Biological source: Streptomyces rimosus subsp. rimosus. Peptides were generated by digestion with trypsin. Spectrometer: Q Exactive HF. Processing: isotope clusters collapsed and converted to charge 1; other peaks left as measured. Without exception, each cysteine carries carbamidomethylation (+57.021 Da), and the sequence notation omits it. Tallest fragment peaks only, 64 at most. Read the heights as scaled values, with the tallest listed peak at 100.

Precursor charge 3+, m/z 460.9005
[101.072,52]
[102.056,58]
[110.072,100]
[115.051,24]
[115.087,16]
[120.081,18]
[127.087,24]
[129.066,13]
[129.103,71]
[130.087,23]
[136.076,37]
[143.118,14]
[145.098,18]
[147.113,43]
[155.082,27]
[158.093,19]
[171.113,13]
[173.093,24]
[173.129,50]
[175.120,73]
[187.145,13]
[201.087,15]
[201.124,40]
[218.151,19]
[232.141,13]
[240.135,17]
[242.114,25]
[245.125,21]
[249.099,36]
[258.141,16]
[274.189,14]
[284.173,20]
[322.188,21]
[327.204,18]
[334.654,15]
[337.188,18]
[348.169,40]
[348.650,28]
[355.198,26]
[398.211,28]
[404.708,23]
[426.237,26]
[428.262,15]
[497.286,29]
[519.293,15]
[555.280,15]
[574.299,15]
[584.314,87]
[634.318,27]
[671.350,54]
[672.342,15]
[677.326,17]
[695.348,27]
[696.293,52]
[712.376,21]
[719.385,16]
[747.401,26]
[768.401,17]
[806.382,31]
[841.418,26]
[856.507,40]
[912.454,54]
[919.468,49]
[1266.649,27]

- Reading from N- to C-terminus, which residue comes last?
  Lysine [K].

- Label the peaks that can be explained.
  {"y1 +K": 147.113, "y2 +H": 284.173, "y3 +N": 398.211, "y4 +V": 497.286, "y5 +S": 584.314, "y6 +Q": 712.376, "y7 +E": 841.418, "y8 +A": 912.454, "y12": 1266.649, "b2 +GG": 115.051, "y1-18": 129.103, "y1-17": 130.087, "y6-17": 695.348, "int. PGS": 242.114, "int. PGSI": 355.198, "int. PGSIA": 426.237, "int. PGSIAE": 555.280, "imm. Q": 101.072, "imm. E": 102.056, "imm. H": 110.072}

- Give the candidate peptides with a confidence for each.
  GGPGSIAEQSVNHK
Confidence: 0.99

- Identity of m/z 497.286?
  m/z 497.286 is assigned as y4, that is, the last 4 residues (VNHK), charge 1+.